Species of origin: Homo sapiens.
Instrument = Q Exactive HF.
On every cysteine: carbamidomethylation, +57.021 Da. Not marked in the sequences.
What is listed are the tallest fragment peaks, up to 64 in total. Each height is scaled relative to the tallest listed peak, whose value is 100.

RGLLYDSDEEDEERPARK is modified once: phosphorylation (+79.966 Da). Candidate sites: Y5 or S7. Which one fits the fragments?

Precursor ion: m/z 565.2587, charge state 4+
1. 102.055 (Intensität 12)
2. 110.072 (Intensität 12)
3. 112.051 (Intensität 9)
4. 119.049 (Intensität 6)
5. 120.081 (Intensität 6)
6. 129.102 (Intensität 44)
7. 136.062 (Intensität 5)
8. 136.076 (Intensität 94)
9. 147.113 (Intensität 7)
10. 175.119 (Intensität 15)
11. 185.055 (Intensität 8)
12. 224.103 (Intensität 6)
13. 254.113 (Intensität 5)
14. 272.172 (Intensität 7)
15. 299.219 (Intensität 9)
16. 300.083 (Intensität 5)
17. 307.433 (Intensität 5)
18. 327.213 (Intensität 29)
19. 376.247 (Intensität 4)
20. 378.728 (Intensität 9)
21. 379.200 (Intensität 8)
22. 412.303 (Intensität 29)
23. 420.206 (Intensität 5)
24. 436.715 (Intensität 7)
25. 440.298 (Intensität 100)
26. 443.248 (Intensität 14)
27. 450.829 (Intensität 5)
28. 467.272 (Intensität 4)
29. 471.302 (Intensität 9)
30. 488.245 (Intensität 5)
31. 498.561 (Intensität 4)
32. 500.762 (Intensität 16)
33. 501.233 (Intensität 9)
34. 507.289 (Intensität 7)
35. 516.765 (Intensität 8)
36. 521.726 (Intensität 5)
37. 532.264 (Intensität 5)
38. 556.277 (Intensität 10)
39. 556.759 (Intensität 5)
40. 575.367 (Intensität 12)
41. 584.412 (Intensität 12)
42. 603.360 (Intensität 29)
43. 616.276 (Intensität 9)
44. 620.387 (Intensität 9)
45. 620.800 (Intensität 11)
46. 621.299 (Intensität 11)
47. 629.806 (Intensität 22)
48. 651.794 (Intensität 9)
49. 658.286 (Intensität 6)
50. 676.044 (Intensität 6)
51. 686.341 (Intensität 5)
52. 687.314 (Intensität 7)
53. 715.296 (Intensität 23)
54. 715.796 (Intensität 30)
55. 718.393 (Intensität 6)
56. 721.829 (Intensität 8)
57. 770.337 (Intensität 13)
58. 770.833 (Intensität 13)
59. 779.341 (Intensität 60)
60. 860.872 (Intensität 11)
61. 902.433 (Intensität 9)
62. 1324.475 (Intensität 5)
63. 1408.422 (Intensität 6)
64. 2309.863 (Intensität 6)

The evidence from b5 at 603.360 and b6 at 718.393 fits S7 and not Y5. It is on S7, making the peptide RGLLYDS(ph)DEEDEERPARK.

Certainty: 0.99
Ions assigned: 102.055: imm(E), 129.102: y1-H2O, 136.076: imm(Y), 147.113: y1, 299.219: a3, 327.213: b3, 378.728: y6++, 412.303: a4, 420.206: y10+++, 440.298: b4, 443.248: y7++, 471.302: y4, 500.762: y8++, 556.277: y9-H2O++, 575.367: a5, 603.360: b5, 620.800: y10-H2O++, 621.299: y10-NH3++, 629.806: y10++, 687.314: y11++, 718.393: b6, 721.829: y12-H3PO4++, 779.341: y13-H3PO4++, 860.872: y14-H3PO4++, 902.433: b8-H3PO4